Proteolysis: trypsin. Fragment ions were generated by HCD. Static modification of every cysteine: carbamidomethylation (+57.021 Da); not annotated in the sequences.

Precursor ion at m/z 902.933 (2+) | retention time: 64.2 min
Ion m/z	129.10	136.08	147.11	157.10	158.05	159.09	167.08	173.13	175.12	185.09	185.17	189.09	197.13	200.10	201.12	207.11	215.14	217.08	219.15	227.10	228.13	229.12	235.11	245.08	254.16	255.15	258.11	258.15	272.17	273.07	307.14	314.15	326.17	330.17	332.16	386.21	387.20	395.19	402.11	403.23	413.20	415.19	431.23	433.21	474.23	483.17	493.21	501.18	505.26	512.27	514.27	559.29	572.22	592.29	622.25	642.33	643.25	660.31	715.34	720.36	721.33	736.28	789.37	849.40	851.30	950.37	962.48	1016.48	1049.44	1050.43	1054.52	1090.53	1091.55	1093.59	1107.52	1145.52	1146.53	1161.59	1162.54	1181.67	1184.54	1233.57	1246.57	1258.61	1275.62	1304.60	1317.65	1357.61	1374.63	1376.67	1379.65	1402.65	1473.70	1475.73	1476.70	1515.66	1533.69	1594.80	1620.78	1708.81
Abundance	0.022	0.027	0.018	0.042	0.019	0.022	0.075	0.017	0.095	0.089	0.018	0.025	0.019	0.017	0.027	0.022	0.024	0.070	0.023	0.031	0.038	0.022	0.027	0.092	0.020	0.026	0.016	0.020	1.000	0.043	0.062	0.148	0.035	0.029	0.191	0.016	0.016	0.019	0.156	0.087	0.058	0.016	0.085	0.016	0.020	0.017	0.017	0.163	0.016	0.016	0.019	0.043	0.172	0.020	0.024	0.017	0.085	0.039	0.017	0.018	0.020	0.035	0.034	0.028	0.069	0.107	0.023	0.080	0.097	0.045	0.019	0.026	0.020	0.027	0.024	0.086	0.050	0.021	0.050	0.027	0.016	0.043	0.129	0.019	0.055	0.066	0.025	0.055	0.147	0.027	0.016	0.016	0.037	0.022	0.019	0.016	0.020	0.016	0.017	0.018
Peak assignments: 175.12 -> y1 +R | 272.17 -> y2 +P | 387.20 -> y3 +D | 474.23 -> y4 +S | 660.31 -> y5 +W | 1016.48 -> y8 +LNE | 1145.52 -> y9 +E | 1246.57 -> y10 +T | 1374.63 -> y11 +Q | 1473.70 -> y12 +V | 1620.78 -> y13 +F | 185.09 -> b2 +PS | 332.16 -> b3 +F | 431.23 -> b4 +V | 559.29 -> b5 +Q | 789.37 -> b7 +TE | 1533.69 -> b13 | 254.16 -> y2-H2O | 255.15 -> y2-NH3 | 1357.61 -> y11-NH3 | 167.08 -> b2-H2O | 314.15 -> b3-H2O | 642.33 -> b6-H2O | 1515.66 -> b13-H2O | 157.10 -> a2 | 403.23 -> a4 | 207.11 -> internal SF-CO | 228.13 -> internal VQ | 235.11 -> internal SF | 159.09 -> immonium W
Candidate: PSFVQTELNEWSDPR
Estimated confidence: almost certain
PTMs: none
Elemental formula: C80H117N21O27
Intensity explained: 51%
Backbone bonds with an ion: 11 of 14